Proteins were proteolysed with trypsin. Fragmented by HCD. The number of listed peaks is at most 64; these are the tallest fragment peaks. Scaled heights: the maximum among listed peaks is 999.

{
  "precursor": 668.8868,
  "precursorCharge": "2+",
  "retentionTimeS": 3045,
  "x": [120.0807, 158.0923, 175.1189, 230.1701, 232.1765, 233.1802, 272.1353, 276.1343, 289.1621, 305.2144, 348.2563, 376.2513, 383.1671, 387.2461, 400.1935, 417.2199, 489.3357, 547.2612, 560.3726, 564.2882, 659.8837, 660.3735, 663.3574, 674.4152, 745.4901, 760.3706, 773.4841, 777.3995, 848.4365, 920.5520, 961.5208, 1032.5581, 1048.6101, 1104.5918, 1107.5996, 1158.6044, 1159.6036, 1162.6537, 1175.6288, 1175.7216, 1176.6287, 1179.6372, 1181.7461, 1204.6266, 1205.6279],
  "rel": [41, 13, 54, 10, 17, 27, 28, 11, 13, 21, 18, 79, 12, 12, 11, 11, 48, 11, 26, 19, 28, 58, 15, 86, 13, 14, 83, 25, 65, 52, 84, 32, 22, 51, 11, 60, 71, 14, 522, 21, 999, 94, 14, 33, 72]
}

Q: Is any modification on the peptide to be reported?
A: Yes. Modification entry: a TMTpro tag on the N-terminus.

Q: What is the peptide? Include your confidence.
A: [TMTpro]-AIANVFQNR (near certain, 99%)

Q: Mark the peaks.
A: 120.0807: imm(F); 158.0923: y1-NH3; 175.1189: y1; 272.1353: y2-NH3; 289.1621: y2; 305.2144: tag ion; 348.2563: a1; 376.2513: b1; 400.1935: y3-NH3; 417.2199: y3; 489.3357: b2; 547.2612: y4-NH3; 560.3726: b3; 564.2882: y4; 659.8837: precursor-H2O++; 660.3735: precursor-NH3++; 663.3574: y5; 674.4152: b4; 745.4901: a5; 760.3706: y6-NH3; 773.4841: b5; 777.3995: y6; 848.4365: y7; 920.5520: b6; 961.5208: y8; 1048.6101: b7; 1162.6537: b8

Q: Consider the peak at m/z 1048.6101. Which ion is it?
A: m/z 1048.6101 is due to b7, that is, the first 7 residues (AIANVFQ), charge 1+.

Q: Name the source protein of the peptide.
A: FRY like transcription coactivator (Fryl, F8VQ05), residues 1192 to 1200.